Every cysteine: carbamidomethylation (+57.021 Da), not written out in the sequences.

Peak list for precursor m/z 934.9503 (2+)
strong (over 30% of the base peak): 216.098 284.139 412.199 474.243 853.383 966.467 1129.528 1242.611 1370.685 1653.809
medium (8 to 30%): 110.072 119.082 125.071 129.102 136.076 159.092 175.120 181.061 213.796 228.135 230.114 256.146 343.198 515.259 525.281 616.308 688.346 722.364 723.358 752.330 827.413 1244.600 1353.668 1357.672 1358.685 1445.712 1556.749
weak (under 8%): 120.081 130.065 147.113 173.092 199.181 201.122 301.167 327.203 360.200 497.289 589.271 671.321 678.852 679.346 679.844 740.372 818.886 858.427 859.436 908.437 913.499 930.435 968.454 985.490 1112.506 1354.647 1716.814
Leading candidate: SQPWQIYLTYDNGQR
Posterior probability: 99%
Modified residues: none
Molecular formula: C84H121N23O26
Theoretical neutral mass: 1867.8853 Da
Mass error: +0.4 ppm
Share of listed intensity explained: 71%
Bond coverage: 12 of 14
Cleavage: one end was not made by the enzyme
Order taken from the database: S1-Q2, G13-Q14
Ions assigned: 175.120 y_1, 360.200 y_3, 474.243 y_4, 589.271 y_5, 752.330 y_6, 853.383 y_7, 966.467 y_8, 1129.528 y_9, 1242.611 y_10, 1370.685 y_11, 1556.749 y_12, 1653.809 y_13, 827.413 y_13^2, 216.098 b_2, 740.372 b_6, 1112.506 y_9-NH3, 1353.668 y_11-NH3, 818.886 y_13-NH3^2, 722.364 b_6-H2O, 723.358 b_6-NH3, 256.146 internal PW-CO, 284.139 internal PW, 412.199 internal QPW, 525.281 internal PWQI, 688.346 internal PWQIY, 136.076 immonium Y, 159.092 immonium W

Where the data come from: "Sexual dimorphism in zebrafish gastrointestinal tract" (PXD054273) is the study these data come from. The sample material stems from Danio rerio. The sample: material: gastrointestinal tract. enzyme=trypsin. The instrument was Q Exactive HF, and the fragmentation method was HCD.